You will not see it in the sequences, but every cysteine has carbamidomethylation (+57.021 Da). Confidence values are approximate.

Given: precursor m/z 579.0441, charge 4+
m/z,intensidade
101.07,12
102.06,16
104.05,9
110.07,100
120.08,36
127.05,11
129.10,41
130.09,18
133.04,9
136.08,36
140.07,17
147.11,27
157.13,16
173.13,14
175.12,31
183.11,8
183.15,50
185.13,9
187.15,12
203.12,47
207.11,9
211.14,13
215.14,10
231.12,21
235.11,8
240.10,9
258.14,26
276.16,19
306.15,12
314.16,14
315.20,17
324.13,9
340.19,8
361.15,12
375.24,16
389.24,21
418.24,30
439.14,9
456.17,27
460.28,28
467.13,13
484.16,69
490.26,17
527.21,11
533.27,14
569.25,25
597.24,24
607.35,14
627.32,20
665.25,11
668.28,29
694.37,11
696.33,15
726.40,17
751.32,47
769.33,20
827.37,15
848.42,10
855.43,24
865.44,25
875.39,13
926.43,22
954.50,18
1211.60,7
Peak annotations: 175.12 = y1, 375.24 = y3, 490.26 = y4, 627.32 = y5, 314.16 = y5++, 726.40 = y6, 855.43 = y7, 954.50 = y8, 1211.60 = y10, 533.27 = y9-NH3++, 456.17 = b4-H2O, 527.21 = b5-H2O, 665.25 = b6-NH3, 875.39 = b8-NH3, 101.07 = a1, 340.19 = internal-PLE, 102.06 = E immonium, 110.07 = H immonium
Matches:
#1 QTDEAHPIPLEQVEVHDTVR [90%]
Mass error: +3.3 ppm
Bond coverage: 8 of 19
Protein match: DNA repair protein RadA (radA, A0AA87TFH8)
Position in protein: 58-77
Neutral mass: 2312.147 Da
Order taken from the database: Q1-L10, E11-Q12, T18-V19
Further peaks fit a co-eluting peptide: CGEHIATVGNSFALEK [z=3] - 147.11 = y1, 276.16 = y2, 389.24 = y3, 460.28 = y4, 484.16 = b4, 597.24 = b5, 607.35 = y5, 668.28 = b6, 769.33 = b7, 865.44 = y8

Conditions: Conditions of this sample: material: cell pellet. Digested with trypsin. For these measurements the instrument was Q Exactive.